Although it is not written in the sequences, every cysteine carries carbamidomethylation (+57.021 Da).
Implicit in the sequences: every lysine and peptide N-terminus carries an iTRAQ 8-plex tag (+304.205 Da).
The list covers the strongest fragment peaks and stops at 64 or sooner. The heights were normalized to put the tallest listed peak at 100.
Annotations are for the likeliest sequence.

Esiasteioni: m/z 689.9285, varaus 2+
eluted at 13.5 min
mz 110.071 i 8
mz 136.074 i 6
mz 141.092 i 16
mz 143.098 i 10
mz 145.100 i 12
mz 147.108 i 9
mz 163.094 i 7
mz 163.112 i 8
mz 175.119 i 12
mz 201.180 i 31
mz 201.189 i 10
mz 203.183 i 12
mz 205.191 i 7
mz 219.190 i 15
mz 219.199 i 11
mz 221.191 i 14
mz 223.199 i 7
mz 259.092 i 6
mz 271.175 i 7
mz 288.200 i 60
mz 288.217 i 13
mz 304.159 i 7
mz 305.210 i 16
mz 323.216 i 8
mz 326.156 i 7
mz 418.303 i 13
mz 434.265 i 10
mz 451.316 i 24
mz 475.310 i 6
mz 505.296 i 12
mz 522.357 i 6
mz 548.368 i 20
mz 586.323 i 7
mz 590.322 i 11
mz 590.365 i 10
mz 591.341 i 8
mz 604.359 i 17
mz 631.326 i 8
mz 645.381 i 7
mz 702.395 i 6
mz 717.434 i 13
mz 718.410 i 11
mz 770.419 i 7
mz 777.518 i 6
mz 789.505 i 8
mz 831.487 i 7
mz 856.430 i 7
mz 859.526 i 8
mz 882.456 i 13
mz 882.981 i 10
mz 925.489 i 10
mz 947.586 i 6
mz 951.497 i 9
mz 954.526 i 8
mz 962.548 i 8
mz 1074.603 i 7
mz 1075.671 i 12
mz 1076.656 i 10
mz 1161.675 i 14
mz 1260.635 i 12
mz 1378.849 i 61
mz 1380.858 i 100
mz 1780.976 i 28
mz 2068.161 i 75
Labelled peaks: {"305.210": "tag ion", "418.303": "b1", "451.316": "y1", "475.310": "b2", "548.368": "y2", "718.410": "b4", "789.505": "y4", "831.487": "b5", "1378.849": "precursor"}
Rank 1: LGDQLPK
Confidence: probable
Competing matches: n/a
Modified residues: only the fixed ones
Molecular formula: C48[13C]14H107N15[15N]2O17
Explained intensity: 18%
Cleavages seen: 6 of 6
Precursor neutral mass: 1377.842 Da
Order not shown by the fragments: none

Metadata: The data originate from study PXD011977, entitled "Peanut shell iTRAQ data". Organism of origin: Arachis hypogaea. Sample conditions: run type: fraction series; material: shell; extract: high-pH reversed-phase peptide fraction; itraq channels: mixed treatment conditions. Protein cleavage by trypsin. Source instrument: TripleTOF 5600.